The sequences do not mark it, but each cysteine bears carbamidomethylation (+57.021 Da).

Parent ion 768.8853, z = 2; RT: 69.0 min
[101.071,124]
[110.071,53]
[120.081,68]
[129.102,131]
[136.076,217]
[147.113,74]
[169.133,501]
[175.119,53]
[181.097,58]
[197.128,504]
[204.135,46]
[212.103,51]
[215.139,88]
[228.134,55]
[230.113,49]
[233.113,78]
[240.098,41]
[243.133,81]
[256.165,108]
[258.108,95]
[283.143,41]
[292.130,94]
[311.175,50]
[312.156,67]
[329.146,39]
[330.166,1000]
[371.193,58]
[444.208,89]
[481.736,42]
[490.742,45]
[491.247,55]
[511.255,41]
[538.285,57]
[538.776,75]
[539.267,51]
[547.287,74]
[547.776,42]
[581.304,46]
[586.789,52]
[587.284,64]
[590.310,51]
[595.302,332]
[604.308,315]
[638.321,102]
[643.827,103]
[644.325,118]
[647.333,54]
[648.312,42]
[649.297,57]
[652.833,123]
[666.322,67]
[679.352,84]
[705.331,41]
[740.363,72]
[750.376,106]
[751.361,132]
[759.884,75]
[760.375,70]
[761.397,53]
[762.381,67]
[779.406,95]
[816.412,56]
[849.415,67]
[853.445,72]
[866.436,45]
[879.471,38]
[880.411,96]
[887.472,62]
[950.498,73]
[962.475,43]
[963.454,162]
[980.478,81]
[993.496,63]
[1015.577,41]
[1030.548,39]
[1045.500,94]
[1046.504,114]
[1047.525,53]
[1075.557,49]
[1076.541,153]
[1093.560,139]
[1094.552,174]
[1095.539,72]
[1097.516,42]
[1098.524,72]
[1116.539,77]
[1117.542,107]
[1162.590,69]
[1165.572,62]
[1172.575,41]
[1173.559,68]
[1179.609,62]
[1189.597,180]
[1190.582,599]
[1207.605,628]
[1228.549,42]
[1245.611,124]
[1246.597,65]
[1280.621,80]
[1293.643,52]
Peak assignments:
mz,ion
233.113,y2 +VD
330.166,y3 +P
444.208,y4 +N
258.108,b2 +QE
329.146,b3 +A
666.322,b6 +SIH
779.406,b7 +I
866.436,b8 +S
980.478,b9 +N
490.742,b9²⁺
1093.560,b10 +L
547.287,b10²⁺
1207.605,b11 +N
604.308,b11²⁺
652.833,b12²⁺ +P
312.156,y3-H2O
740.363,y7-H2O
853.445,y8-H2O
240.098,b2-H2O
511.255,b5-H2O
648.312,b6-H2O
649.297,b6-NH3
761.397,b7-H2O
762.381,b7-NH3
849.415,b8-NH3
962.475,b9-H2O
963.454,b9-NH3
481.736,b9-H2O²⁺
1075.557,b10-H2O
1076.541,b10-NH3
538.285,b10-H2O²⁺
538.776,b10-NH3²⁺
1189.597,b11-H2O
1190.582,b11-NH3
595.302,b11-H2O²⁺
643.827,b12-H2O²⁺
644.325,b12-NH3²⁺
101.071,a1
230.113,a2
638.321,a6
1179.609,a11
759.884,parent-H2O²⁺
760.375,parent-NH3²⁺
169.133,int(PV-CO)
197.128,int(PV)
212.103,int(NP)
228.134,int(NL)
110.071,imm. H
491.247,b9²⁺ isotope
Plausible peptides:
  QEASIHISNLNPVD (0.50)
  QEASIHLSNLNPVD (0.50)
The sequence fits with Ile and with Leu.
Observed mass: 1535.756 Da

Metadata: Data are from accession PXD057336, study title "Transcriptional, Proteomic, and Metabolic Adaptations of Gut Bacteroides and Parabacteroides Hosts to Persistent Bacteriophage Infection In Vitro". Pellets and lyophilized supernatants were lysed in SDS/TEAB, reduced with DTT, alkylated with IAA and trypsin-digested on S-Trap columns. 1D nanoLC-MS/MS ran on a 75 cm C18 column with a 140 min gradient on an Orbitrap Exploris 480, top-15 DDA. The peptides come from proteins digested with trypsin. Setup: Orbitrap Exploris 480, HCD.